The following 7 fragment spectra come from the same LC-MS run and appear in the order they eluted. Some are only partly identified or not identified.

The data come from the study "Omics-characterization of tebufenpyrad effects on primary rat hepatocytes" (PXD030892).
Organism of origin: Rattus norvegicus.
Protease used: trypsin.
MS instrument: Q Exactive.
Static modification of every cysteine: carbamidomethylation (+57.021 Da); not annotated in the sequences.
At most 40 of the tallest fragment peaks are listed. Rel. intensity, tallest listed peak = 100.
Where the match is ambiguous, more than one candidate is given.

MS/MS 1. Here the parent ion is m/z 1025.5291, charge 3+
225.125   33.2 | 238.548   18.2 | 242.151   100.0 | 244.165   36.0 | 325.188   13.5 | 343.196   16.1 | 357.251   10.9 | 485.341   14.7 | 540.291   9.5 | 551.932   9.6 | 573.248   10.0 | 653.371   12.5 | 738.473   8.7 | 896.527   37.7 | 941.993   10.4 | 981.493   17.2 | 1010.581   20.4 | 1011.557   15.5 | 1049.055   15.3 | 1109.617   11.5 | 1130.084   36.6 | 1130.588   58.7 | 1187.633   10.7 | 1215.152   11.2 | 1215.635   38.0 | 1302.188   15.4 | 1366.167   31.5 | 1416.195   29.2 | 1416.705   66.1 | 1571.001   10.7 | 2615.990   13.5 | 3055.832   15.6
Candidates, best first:
#1 LQTEGDGIYTLNSEKQWVN[Deamidated]PAAGDKLPK isolated at M+1, moderate, 70%
#2 LQTEGDGIYTLN[Deamidated]SEKQWVNPAAGDKLPK isolated at M+1, very low, 15%
Protein: Haptoglobin (Hp, P06866)
Position in protein: 58-85
Measured neutral mass: 3073.565 Da (M+1 peak)
Fragment matches for the leading candidate:
y2	244.165
y3	357.251
y4	485.341
y9	896.527
y10	1011.557
y17++	941.993
y19++	1049.055
y20++	1130.588
y22++	1215.635
y25++	1366.167
y26++	1416.705
b2	242.151
b3	343.196
b2-NH3	225.125
b3-H2O	325.188

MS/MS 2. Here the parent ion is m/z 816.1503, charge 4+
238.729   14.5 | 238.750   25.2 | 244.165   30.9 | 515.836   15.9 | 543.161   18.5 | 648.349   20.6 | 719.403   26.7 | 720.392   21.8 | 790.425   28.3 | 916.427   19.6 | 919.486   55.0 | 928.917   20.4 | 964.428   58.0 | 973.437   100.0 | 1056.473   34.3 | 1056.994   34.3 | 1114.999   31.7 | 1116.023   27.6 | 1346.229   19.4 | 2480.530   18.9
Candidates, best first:
#1 KIHSMCPDCPHPVDLSAPSVLEAATESLAK isolated at M+1, low, 60%
Measured neutral mass: 3260.572 Da (M+1 peak)
Fragment matches:
y6	648.349
y7	719.403
y8	790.425
y9	919.486
b17++	973.437
b20++	1114.999
b16-H2O++	928.917
b17-H2O++	964.428
b19-H2O++	1056.473

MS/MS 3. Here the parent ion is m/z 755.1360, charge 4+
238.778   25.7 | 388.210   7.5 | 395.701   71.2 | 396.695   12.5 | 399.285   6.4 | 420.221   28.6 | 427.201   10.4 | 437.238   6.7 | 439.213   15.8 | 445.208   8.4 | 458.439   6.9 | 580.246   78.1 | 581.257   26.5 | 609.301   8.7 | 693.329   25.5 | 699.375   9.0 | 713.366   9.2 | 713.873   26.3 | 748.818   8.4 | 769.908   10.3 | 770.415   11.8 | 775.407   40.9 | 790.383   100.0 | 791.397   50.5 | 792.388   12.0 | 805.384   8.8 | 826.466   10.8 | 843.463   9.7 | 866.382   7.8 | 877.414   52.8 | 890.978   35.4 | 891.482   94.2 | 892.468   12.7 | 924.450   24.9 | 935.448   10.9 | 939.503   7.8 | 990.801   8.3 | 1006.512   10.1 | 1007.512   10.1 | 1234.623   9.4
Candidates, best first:
#1 KNWTLLSYPGAGHLIEPPYSPLCSASR isolated at M+3, high, 90%
Explained intensity: 71%
Bond coverage: 12 of 26
Protein: Bile acid-CoA:amino acid N-acyltransferase (Baat, Q63276)
Position in protein: 350-376
Measured neutral mass: 3016.515 Da (M+3 peak)
Order taken from the database: K1-L5, L6-S7, Y8-H13, P18-Y19, S24-R27
Fragment matches:
y4	420.221
y5	580.246
y6	693.329
y7	790.383
y7++	395.701
y8	877.414
y8++	439.213
y22+++	791.397
b7	843.463
b13++	713.366
b14++	769.908
b15++	826.466
b16++	890.978
b17++	939.503
y23-NH3++	1234.623
IEPP internal	437.238
PPYS internal	445.208
b13++ 13C	713.873
b14++ 13C	770.415
b16++ 13C	891.482

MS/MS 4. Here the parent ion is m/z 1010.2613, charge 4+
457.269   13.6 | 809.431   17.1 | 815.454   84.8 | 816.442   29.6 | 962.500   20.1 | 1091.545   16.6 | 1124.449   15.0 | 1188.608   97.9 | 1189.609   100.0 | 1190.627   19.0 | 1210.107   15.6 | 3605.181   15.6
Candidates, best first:
#1 LKAYLMSQPLAYHTPDCGKQGFIDLPEFPFGLEPR isolated at M+2, low, 60%
Measured neutral mass: 4037.016 Da (M+2 peak)
Fragment matches:
y7	815.454
y8	962.500
y9	1091.545
y10	1188.608
y21++	1210.107
b14++	809.431
y10 13C	1189.609

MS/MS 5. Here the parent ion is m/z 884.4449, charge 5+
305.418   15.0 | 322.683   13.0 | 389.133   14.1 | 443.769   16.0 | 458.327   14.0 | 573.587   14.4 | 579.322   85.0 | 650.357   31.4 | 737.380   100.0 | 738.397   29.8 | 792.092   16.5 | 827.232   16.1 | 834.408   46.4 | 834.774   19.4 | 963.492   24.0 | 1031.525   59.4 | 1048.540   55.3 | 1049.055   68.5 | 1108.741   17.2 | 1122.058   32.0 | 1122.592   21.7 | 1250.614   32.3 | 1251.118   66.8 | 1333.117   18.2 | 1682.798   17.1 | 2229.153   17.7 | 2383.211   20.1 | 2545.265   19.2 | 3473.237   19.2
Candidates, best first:
#1 GLQVALEEFHRHPPVQWAFQEIGVDSADDLFFSAGTFVR isolated at M+2, low, 60%
Measured neutral mass: 4417.188 Da (M+2 peak)
Fragment matches:
y5	579.322
y6	650.357
y7	737.380
y9	1031.525
b18++	1048.540
b19++	1122.058
b21++	1250.614
b21++ 13C	1251.118

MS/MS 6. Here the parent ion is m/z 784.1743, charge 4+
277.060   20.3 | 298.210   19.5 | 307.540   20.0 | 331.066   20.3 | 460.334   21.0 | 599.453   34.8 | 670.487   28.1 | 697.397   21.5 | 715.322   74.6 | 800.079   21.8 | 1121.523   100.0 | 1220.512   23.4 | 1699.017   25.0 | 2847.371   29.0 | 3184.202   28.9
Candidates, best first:
#1 NRWEEPGQQLYNVEATSYALLALLLLK isolated at M+1, low, 55%
Measured neutral mass: 3132.668 Da (M+1 peak)
Fragment matches:
y5	599.453
y6	670.487
b5	715.322

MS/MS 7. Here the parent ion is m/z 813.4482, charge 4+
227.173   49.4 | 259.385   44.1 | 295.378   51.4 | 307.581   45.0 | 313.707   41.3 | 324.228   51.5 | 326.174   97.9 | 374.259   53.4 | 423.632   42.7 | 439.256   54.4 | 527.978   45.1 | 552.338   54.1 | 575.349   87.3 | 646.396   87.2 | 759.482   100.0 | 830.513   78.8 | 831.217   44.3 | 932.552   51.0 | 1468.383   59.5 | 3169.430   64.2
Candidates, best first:
#1 LDPLIIAFDRPFLM[Oxidation]IISDTETAIAPFLAK isolated at M+3, high, 85%
#2 LDPLIIAFDRP[Oxidation]FLMIISDTETAIAPFLAK isolated at M+3, very low, 5%
Explained intensity: 51%
Bond coverage: 7 of 28
Protein: Serine protease inhibitor A3N (Serpina3n, P09006)
Position in protein: 385-413
Measured neutral mass: 3249.764 Da (M+3 peak)
Order taken from the database: L1-P3, I6-T21, P25-K29
Fragment matches for the leading candidate:
y5	575.349
y6	646.396
y7	759.482
y8	830.513
b3	326.174
b4	439.256
b5	552.338
PLI internal	324.228